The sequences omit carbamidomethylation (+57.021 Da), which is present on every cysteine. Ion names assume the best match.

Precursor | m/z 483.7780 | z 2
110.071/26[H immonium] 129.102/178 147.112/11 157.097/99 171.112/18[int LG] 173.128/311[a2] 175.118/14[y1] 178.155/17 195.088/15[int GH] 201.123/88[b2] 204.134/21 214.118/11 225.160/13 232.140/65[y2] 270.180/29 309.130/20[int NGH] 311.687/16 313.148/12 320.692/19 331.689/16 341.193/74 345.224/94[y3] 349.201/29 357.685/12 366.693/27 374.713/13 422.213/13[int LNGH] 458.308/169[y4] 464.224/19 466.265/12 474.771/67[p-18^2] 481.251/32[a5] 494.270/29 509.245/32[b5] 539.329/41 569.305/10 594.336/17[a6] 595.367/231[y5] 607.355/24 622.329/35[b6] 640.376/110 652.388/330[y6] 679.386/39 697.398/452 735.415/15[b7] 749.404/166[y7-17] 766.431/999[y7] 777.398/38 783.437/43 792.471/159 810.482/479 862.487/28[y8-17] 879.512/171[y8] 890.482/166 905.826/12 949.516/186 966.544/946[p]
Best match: SLNGHLLGR, 99%
Chemical formula: C41H71N15O12
Theoretical neutral mass: 965.5407 Da
Mass error: +0.8 ppm
Intensity explained: 62%
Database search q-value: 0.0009
Source protein: Apoptotic protease-activating factor 1 (APAF1, O14727)
Order not shown by the fragments: none
Probable second peptide in the scan: GVLGTVVHGK [z=2] - 147.11 is y1, 157.10 is b2, 204.13 is y2, 270.18 is b3, 341.19 is y3, 539.33 is y5, 640.38 is y6, 697.40 is y7, 810.48 is y8

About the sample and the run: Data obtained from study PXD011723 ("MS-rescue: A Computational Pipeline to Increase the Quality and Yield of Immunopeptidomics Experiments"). Derived from Homo sapiens. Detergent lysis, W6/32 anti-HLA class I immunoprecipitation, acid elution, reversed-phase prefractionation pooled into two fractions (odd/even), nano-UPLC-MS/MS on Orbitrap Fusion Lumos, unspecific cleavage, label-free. Sample conditions: strain: Jurkat; material: cells; health: T-cell acute lymphoblastic leukemia; treatment: lysis with sodium deoxycholate; dose: 0.25% (w/v); extract: HLA class I immunoprecipitation (W6/32); fraction: pooled even fractions. The analysis was done without digesting the sample with a protease. Instrument | Orbitrap Fusion Lumos.